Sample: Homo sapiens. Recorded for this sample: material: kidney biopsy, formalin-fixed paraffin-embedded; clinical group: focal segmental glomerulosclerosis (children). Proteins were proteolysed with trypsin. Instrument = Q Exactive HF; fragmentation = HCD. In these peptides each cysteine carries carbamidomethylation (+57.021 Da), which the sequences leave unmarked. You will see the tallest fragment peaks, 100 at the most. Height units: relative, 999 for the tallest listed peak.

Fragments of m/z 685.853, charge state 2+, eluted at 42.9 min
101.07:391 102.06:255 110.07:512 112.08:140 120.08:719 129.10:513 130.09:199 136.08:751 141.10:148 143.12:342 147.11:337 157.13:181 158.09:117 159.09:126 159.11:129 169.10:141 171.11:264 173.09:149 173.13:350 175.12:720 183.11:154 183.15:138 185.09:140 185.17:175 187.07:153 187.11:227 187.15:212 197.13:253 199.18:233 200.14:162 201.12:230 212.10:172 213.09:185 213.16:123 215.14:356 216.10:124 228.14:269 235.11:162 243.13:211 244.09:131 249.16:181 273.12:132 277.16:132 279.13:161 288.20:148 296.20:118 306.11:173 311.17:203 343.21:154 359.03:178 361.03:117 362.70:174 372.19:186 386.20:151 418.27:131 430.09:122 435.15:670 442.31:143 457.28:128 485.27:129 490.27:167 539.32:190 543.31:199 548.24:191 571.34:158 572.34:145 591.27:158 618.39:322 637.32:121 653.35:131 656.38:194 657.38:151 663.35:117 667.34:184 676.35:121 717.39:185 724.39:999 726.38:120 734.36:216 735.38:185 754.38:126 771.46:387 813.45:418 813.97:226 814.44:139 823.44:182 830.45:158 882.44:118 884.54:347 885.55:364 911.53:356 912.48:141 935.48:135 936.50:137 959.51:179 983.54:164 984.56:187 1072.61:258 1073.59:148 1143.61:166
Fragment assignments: {"175.12": "y1", "343.21": "y3", "490.27": "y4", "724.39": "y6", "362.70": "y6(2+)", "823.44": "y7", "306.11": "b3", "435.15": "b4", "548.24": "b5", "158.09": "y1-17", "244.09": "GGE internal", "102.06": "E immonium", "110.07": "H immonium", "120.08": "F immonium", "136.08": "Y immonium"}
Leading candidate: (fo)-YGGELVPHFPAR
Assignment confidence: 90%
Calculated monoisotopic mass: 1369.6779 Da; Share of listed intensity explained: 26%; Bonds covered: 7 of 11; Observed mass: 1369.691 Da